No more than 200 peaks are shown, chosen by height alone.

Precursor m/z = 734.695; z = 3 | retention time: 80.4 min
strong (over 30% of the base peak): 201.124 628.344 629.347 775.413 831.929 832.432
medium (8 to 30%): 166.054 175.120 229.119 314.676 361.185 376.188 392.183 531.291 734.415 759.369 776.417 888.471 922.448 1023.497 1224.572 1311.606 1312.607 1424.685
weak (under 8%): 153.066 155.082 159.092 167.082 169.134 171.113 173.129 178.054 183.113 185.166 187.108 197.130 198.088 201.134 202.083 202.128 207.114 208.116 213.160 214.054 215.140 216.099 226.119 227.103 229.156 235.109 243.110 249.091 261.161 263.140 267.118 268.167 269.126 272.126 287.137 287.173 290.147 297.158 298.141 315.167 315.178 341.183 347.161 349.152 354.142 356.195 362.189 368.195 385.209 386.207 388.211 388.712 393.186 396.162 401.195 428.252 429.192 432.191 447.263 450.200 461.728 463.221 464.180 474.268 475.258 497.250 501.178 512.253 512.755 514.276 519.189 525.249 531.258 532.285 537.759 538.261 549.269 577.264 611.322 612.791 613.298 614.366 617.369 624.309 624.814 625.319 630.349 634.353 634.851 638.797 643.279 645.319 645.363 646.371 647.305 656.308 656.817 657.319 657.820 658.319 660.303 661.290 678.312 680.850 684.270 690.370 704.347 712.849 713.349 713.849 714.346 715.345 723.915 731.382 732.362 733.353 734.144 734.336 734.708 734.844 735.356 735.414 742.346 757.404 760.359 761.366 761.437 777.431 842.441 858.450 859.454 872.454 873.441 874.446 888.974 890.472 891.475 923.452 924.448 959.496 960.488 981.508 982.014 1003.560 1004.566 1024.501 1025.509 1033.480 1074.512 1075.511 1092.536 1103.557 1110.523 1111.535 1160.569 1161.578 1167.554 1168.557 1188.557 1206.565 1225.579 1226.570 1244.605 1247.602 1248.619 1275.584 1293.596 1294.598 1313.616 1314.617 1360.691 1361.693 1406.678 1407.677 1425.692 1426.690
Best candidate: DLYANTVLSGGSTM(+15.99)FPGIADR with an M+1 precursor
Probability correct: 90%
Chemical formula: C95H149N25O33S
Explained intensity: 64%
Backbone bonds with an ion: 19 of 20
Precursor neutral mass: 2201.063 Da (M+1 peak)
Residues whose order the peaks leave open: D1-L2
Fragment ions:
| m/z | ion |
|---|---|
| 155.082 | internal PG |
| 171.113 | internal GI |
| 175.120 | y1 |
| 185.166 | internal VL-CO |
| 198.088 | internal NT-H2O |
| 201.124 | a2 |
| 202.083 | internal SGG |
| 202.128 | a2 iso1 |
| 207.114 | internal YA-CO |
| 213.160 | internal VL |
| 216.099 | internal NT |
| 229.119 | b2 |
| 235.109 | internal YA |
| 249.091 | internal TM(+15.99) |
| 268.167 | internal PGI |
| 269.126 | internal ANT-H2O |
| 287.137 | internal ANT |
| 290.147 | y2 |
| 297.158 | internal NTV-H2O |
| 314.676 | y6^2 |
| 315.167 | internal NTV |
| 315.178 | y6^2 iso1 |
| 349.152 | internal YAN |
| 361.185 | y3 |
| 362.189 | y3 iso1 |
| 386.207 | internal ANTV |
| 388.211 | y7^2 |
| 388.712 | y7^2 iso1 |
| 392.183 | b3 |
| 393.186 | b3 iso1 |
| 396.162 | internal TM(+15.99)F |
| 428.252 | internal NTVL |
| 450.200 | internal YANT |
| 461.728 | y8^2 |
| 463.221 | b4 |
| 474.268 | y4 |
| 512.253 | y9^2 |
| 512.755 | y9^2 iso1 |
| 531.291 | y5 |
| 549.269 | a5 |
| 577.264 | b5 |
| 611.322 | y6-NH3 |
| 612.791 | y12^2 |
| 613.298 | y12^2 iso1 |
| 624.309 | y13-CH4SO^2 |
| 624.814 | y13-CH4SO^2 iso1 |
| 628.344 | y6 |
| 629.347 | y6 iso1 |
| 630.349 | y6 iso2 |
| 647.305 | y13-H2O^2 |
| 656.308 | y13^2 |
| 658.319 | y19^3 |
| 660.303 | b6-H2O |
| 661.290 | b6-NH3 |
| 678.312 | b6 |
| 680.850 | y14-CH4SO^2 |
| 712.849 | y14^2 |
| 713.349 | y14^2 iso1 |
| 713.849 | y14^2 iso2 |
| 714.346 | y14^2 iso3 |
| 757.404 | y7-H2O |
| 759.369 | b7-H2O |
| 760.359 | b7-NH3 |
| 761.366 | b7-NH3 iso1 |
| 775.413 | y7 |
| 776.417 | y7 iso1 |
| 858.450 | y8-CH4SO |
| 859.454 | y8-CH4SO iso1 |
| 872.454 | b8-H2O |
| 873.441 | b8-NH3 |
| 874.446 | b8-NH3 iso1 |
| 890.472 | b8 |
| 891.475 | b8 iso1 |
| 922.448 | y8 |
| 923.452 | y8 iso1 |
| 924.448 | y8 iso2 |
| 959.496 | b9-H2O |
| 1023.497 | y9 |
| 1024.501 | y9 iso1 |
| 1025.509 | y9 iso2 |
| 1074.512 | b11-NH3 |
| 1075.511 | b11-NH3 iso1 |
| 1103.557 | y11-CH4SO |
| 1110.523 | y10 |
| 1111.535 | y10 iso1 |
| 1160.569 | b12-H2O |
| 1161.578 | b12-H2O iso1 |
| 1167.554 | y11 |
| 1168.557 | y11 iso1 |
| 1206.565 | y12-H2O |
| 1224.572 | y12 |
| 1225.579 | y12 iso1 |
| 1247.602 | y13-CH4SO |
| 1293.596 | y13-H2O |
| 1294.598 | y13-H2O iso1 |
| 1311.606 | y13 |
| 1312.607 | y13 iso1 |
| 1313.616 | y13 iso2 |
| 1314.617 | y13 iso3 |
| 1360.691 | y14-CH4SO |
| 1361.693 | y14-CH4SO iso1 |
| 1406.678 | y14-H2O |
| 1407.677 | y14-H2O iso1 |
| 1424.685 | y14 |
| 1425.692 | y14 iso1 |
| 1426.690 | y14 iso2 |

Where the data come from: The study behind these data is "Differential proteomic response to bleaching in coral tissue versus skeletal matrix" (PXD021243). Inner skeleton pieces sonicated in urea/bicarbonate, reduced with TCEP, alkylated with iodoacetamide, trypsin digested, desalted on spin columns; label-free nanoLC-MS/MS on a fused silica capillary column with Q Exactive Plus. Experimental condition: organism: Montipora capitata; material: skeletal matrix; treatment: non-bleached. The protease here was trypsin. Precursors were fragmented using HCD.